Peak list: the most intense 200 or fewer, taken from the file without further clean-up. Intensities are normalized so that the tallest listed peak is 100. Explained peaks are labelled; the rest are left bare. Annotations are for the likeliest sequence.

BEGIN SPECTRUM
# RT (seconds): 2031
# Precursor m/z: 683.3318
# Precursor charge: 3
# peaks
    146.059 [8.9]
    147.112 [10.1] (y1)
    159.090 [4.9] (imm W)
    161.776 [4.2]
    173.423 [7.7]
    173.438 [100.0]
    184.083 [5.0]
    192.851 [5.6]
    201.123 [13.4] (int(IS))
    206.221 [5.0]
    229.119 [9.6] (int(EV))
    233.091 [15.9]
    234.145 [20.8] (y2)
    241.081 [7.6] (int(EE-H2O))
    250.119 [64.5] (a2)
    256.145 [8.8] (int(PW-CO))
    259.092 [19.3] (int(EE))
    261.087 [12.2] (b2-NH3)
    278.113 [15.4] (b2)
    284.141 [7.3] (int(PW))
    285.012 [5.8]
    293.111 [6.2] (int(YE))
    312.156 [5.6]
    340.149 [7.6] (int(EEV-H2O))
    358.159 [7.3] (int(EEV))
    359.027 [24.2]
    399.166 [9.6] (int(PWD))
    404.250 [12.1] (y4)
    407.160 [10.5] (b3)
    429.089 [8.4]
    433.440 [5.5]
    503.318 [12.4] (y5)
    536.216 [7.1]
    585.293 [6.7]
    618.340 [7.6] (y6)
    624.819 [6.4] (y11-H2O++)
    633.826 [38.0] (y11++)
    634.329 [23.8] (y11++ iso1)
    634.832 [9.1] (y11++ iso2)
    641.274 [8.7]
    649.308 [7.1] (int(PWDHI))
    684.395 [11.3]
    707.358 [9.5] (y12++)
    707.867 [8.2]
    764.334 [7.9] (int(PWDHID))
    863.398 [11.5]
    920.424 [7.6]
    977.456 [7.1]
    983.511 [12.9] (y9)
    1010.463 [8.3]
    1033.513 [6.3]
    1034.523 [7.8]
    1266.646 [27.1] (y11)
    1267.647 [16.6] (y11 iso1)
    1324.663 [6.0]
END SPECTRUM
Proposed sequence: NYEEVFPWDHIDVGISK
Confidence: 0.99
Mods: none
Monoisotopic mass: 2046.9687 Da
Precursor error: +2.4 ppm
Intensity explained: 59%
Bond coverage: 10 of 16
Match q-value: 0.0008
Protein: Radical SAM-superfamily protein (CD630_11580, Q18B18)
Protein positions: 560-576
Residues whose order the peaks leave open: N1-Y2, E4-V5, P7-W8, D9-I11, G14-I15

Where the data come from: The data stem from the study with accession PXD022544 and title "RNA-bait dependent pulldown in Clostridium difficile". This one is from Clostridioides difficile 630. The sample: strain: 630; material: cell lysate; extract: RNA-bait pull-down eluate (streptavidin beads). The digesting enzyme was trypsin. Fragmentation: HCD; instrument: Orbitrap Fusion.